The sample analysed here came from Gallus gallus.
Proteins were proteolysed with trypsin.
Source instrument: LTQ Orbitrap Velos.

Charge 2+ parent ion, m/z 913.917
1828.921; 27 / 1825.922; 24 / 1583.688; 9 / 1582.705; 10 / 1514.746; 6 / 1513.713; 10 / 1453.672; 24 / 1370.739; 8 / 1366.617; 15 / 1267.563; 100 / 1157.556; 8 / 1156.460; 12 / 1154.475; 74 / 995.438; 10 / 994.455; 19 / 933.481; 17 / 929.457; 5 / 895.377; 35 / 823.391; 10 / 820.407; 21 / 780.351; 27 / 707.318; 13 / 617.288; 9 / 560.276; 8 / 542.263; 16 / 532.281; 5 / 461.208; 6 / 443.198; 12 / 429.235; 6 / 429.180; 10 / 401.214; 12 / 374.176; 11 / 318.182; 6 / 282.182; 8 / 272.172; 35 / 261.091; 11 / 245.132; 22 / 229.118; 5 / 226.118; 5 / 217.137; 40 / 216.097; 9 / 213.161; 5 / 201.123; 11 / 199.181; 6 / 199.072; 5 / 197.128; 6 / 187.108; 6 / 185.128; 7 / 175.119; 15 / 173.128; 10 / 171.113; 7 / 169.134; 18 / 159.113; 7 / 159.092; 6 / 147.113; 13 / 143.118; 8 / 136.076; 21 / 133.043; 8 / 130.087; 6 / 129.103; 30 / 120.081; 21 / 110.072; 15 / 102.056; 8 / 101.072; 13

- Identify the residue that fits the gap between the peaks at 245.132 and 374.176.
  Delta = 129.044; match: glutamate (E) (residue mass 129.043).

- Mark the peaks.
  y1 175.119
y2 272.172
y3 401.214
y5 617.288
y6 780.351
y7 895.377
y8 994.455
y9 1154.475
y10 1267.563
y11 1366.617
y12 1453.672
y13 1582.705
b2 245.132
b3 374.176
b4 461.208
b5 560.276
b4-H2O 443.198
b5-H2O 542.263
a2 217.137
a5 532.281
internal-SV-CO 159.113
internal-SV 187.108
internal-VL 213.161
internal-ME 261.091
internal-ESVL 429.235
imm. E 102.056
imm. C(cam) 133.043
imm. Y 136.076

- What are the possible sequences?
  * IMESVLC[+57.0215]VDYTDEPR (0.99)